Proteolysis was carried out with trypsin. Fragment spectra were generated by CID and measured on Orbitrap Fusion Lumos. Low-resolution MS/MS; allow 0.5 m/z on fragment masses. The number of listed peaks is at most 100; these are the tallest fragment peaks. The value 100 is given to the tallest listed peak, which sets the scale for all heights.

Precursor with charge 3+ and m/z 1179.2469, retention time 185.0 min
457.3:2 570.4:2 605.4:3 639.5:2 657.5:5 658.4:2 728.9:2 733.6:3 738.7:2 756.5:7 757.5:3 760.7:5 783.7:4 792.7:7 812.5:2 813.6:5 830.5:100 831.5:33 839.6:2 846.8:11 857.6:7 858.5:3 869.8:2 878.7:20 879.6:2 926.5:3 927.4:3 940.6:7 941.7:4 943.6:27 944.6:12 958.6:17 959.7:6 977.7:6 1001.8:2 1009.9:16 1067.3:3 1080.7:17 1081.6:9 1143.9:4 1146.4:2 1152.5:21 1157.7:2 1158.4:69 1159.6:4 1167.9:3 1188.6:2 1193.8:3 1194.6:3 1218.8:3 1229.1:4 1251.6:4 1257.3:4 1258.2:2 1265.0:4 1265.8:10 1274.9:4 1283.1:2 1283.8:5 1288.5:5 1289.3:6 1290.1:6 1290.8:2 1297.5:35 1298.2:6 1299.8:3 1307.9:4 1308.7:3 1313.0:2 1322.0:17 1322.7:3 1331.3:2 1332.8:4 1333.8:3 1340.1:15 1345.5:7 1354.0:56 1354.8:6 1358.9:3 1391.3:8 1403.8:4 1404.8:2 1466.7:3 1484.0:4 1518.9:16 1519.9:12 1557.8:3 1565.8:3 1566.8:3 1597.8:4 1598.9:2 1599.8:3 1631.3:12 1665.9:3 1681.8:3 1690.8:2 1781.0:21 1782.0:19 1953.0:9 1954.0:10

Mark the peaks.
* 457.3 = b2
* 570.4 = b3
* 605.4 = y5
* 657.5 = b4
* 658.4 = b4 isotope
* 733.6 = y6
* 756.5 = b5
* 757.5 = b5 isotope
* 830.5 = y7
* 831.5 = y7 isotope
* 839.6 = b6-H2O
* 857.6 = b6
* 858.5 = b6 isotope
* 878.7 = y15²⁺
* 940.6 = b7-H2O
* 943.6 = y8
* 944.6 = y8 isotope
* 958.6 = b7
* 959.7 = b7 isotope
* 1009.9 = y17²⁺
* 1067.3 = y18²⁺
* 1080.7 = y9
* 1081.6 = y9 isotope
* 1193.8 = y10
* 1218.8 = b9
* 1290.8 = y11-NH3
* 1297.5 = b21²⁺
* 1307.9 = y11
* 1308.7 = y11 isotope
* 1332.8 = b10
* 1333.8 = b10 isotope
* 1340.1 = y23²⁺
* 1354.0 = b22²⁺
* 1403.8 = b11
* 1404.8 = b11 isotope
* 1484.0 = y26²⁺
* 1518.9 = b12
* 1519.9 = b12 isotope
* 1565.8 = y13-H2O
* 1631.3 = b27²⁺
* 1665.9 = b13
* 1781.0 = b14
* 1782.0 = b14 isotope
* 1953.0 = b16
* 1954.0 = b16 isotope

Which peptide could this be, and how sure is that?
[+229.1629]-LNLSVTTPYNADFDGDEM[+15.9949]NLHLPQSLETR, 99%

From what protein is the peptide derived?
DNA-directed RNA polymerase II subunit RPB1 (POLR2A, P24928), residues 484 to 512.